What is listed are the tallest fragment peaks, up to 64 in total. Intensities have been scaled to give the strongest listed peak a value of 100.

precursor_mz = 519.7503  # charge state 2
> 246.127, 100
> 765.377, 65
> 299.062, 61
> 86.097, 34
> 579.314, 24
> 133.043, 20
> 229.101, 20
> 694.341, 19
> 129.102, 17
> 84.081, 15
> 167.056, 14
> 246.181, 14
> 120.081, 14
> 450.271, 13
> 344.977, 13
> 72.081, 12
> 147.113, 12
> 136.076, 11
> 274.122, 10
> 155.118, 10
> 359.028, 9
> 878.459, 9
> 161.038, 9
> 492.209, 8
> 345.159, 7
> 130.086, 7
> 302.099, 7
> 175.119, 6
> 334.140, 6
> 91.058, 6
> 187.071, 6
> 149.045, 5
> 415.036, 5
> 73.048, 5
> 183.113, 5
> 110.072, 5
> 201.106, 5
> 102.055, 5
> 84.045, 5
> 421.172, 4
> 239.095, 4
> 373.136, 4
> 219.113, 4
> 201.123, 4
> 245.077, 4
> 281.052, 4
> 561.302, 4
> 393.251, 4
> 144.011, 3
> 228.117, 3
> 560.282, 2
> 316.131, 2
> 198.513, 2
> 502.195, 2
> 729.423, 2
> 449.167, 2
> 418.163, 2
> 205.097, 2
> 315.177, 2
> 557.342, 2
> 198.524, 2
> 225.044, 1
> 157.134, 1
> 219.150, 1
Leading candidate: C(cam)LADEGFVK
How sure: firm, 99%
Molecular formula: C45H71N11O15S | Calculated monoisotopic mass: 1037.4852 Da | Explained intensity: 65% | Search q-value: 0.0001 | Taxon: Schistosoma mansoni | Neutral mass: 1037.486 Da | Order not fixed by the main ion series: none
Assigned peaks: y1 +K (147.113), y2 +V (246.181), y3 +F (393.251), y4 +G (450.271), y5 +E (579.314), y6 +D (694.341), y7 +A (765.377), y8 +L (878.459), b2 +C(cam)L (274.122), b3 +A (345.159), y1-H2O (129.102), y1-NH3 (130.086), y5-H2O (561.302), a1 (133.043), a2 (246.127), internal-AD (187.071), internal-GF (205.097), internal-DE (245.077), internal-DEG (302.099), internal-EGF-H2O (316.131), internal-EGF (334.140), internal-ADEG (373.136), internal-DEGF (449.167), imm(V) (72.081), imm(E-H2O) (84.045), imm(K-NH3) (84.081), imm(L/I) (86.097), imm(E) (102.055), imm(F) (120.081)

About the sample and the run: Biological source: Schistosoma mansoni. Sample conditions: material: esophageal fragment; time: adult, 45 days after mouse infection. Proteolysis was carried out with trypsin.